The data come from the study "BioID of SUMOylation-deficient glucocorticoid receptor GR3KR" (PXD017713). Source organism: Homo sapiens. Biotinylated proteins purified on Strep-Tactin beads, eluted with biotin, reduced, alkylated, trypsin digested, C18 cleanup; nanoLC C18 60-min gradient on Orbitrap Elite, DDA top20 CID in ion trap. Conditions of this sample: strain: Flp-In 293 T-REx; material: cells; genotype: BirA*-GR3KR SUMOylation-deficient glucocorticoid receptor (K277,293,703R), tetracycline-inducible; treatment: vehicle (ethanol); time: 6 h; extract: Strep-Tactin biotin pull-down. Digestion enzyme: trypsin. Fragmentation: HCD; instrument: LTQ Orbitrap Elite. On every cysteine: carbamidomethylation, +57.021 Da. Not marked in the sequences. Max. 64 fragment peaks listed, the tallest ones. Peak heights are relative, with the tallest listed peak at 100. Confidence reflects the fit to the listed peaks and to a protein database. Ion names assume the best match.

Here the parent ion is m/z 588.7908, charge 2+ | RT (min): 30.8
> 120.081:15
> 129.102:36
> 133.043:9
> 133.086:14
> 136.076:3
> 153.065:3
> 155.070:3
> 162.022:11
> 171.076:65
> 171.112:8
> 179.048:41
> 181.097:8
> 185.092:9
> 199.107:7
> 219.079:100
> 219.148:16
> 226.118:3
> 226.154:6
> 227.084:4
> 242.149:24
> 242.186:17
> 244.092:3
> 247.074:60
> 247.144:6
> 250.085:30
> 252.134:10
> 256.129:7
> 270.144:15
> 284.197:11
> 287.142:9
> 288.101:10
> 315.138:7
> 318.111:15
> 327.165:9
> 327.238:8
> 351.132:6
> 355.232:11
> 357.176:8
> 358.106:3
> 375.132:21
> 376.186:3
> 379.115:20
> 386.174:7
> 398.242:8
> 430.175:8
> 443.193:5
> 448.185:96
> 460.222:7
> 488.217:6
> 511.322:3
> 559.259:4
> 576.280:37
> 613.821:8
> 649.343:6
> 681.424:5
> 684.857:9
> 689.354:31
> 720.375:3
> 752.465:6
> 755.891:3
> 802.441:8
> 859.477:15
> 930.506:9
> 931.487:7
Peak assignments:
- 179.048: y1 +C
- 250.085: y2 +A
- 351.132: y3 +T
- 448.185: y4 +P
- 576.280: y5 +K
- 802.441: y7 +LL
- 859.477: y8 +G
- 930.506: y9 +A
- 247.074: b2 +DM
- 318.111: b3 +A
- 375.132: b4 +G
- 488.217: b5 +L
- 430.175: y4-H2O
- 219.079: a2
- 460.222: a5
- 171.112: internal GL
- 181.097: internal PT-H2O
- 199.107: internal PT
- 226.154: internal KP
- 242.149: internal AGL
- 242.186: internal LK
- 252.134: internal PTA-H2O
- 270.144: internal PTA
- 284.197: internal GLL
- 355.232: internal AGLL
- 398.242: internal KPTA
- 133.043: imm(C(cam))
Candidate peptides:
- DMAGLLKPTAC | 99%
Modified residues: only the fixed ones
Chemical formula: C49H85N13O16S2
Calculated monoisotopic mass: 1175.5679 Da
Share of listed intensity explained: 62%
Bonds covered: 9 of 10
Protein: Pyruvate carboxylase, mitochondrial (PC, P11498)
Species: Homo sapiens
Cleavage: one end was not made by the enzyme
Order not fixed by the main ion series: D1-M2